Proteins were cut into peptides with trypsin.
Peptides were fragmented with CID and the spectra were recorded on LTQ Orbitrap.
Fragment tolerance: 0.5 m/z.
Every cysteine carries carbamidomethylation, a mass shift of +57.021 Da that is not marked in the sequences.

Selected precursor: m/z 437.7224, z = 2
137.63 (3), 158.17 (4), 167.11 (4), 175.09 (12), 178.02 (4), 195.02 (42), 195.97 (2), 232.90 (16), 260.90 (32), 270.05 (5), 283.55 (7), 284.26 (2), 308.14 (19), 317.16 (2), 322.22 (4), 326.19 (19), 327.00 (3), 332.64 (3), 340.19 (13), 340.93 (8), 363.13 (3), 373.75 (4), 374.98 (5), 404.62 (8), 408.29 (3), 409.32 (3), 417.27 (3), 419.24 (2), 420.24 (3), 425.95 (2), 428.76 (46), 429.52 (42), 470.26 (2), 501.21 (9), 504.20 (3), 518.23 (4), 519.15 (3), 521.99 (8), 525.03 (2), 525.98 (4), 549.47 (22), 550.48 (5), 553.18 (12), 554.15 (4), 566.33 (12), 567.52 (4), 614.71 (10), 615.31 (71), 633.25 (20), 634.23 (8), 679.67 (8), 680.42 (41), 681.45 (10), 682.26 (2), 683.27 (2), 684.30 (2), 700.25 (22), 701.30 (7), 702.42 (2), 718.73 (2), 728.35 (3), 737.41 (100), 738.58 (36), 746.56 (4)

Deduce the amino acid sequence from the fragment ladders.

From precursor m/z 437.7224 and charge 2+, the neutral mass comes to 873.430 Da.

From the C-terminus, the y series, with water plus one proton (19.018) as its origin:
y1 175.09: +156.07 = R
y2 322.22: +147.13 = F
y4 549.47: +227.25 = a gap (could be A + R, or K/Q + V, or L/I + N, in either order)
y5 680.42: +130.95 = M
y6 737.41: +56.99 = G
From: last y ion; to: whole peptide (MH+); difference: 137.03 = H

Reading the b ions from the N-terminus, with a proton (1.007) as the start:
b2 195.02: +194.01 = a gap (could be G + H, or P + P, in either order)
b3 326.19: +131.17 = M
b5 553.18: +226.99 = a gap (could be A + R, or K/Q + V, or L/I + N, in either order)
b6 700.25: +147.07 = F
The whole peptide (MH+ - H2O) lies 156.18 above the last b ion, matching R

Partial sequence: HGM<gap 226.99>FR.

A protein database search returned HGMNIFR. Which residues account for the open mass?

NI accounts for the 226.99 gap (calc. 227.127).
Peptide mass: 873.428 Da (calculated).

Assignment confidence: 0.99
Identified fragments: y1-NH3+ (158.17), a2+ (167.11), y1+ (175.09), b2+ (195.02), b3-H2O+ (308.14), y2+ (322.22), b3+ (326.19), y3-H2O+ (417.27), precursor-H2O++ (428.76), y4+ (549.47), y4+ M+1 (550.48), b5+ (553.18), b5+ M+1 (554.15), y5+ (680.42), y5+ M+1 (681.45), b6-NH3+ (683.27), b6+ (700.25), b6+ M+1 (701.30), y6+ (737.41), y6+ M+1 (738.58)